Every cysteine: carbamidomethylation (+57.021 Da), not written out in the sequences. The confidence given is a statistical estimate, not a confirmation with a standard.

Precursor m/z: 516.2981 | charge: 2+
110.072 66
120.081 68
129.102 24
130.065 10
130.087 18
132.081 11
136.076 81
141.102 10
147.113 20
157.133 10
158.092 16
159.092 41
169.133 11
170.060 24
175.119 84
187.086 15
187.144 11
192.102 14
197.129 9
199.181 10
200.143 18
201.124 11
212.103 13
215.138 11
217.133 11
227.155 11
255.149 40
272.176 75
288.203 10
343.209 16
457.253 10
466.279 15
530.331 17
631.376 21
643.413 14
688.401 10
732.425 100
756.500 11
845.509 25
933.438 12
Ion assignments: 175.12 -> y1, 530.33 -> y4, 631.38 -> y5, 732.43 -> y6, 845.51 -> y7, 158.09 -> y1-NH3, 272.18 -> a2, 159.09 -> immonium W
Top candidate: WITTLIER, 99%
Modified residues: none
Formula: C48H78N12O13
Calculated monoisotopic mass: 1030.5811 Da
Mass error: +0.5 ppm
Cleavages seen: 5 of 7
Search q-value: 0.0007
Precursor neutral mass: 1030.582 Da
Residues whose order the peaks leave open: L5-E7

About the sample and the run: The study's record names Spodoptera frugiperda and Trichoplusia ni. Conditions of this sample: strain: Sf21; material: cells; extract: tryptic peptides, high pH reversed-phase prefractionated; method: MaxQuant Andromeda peak list, HCD FTMS. Proteins were proteolysed with trypsin. These are deconvoluted peaks, so an ion of higher charge, the precursor included, can appear at its 1+ m/z.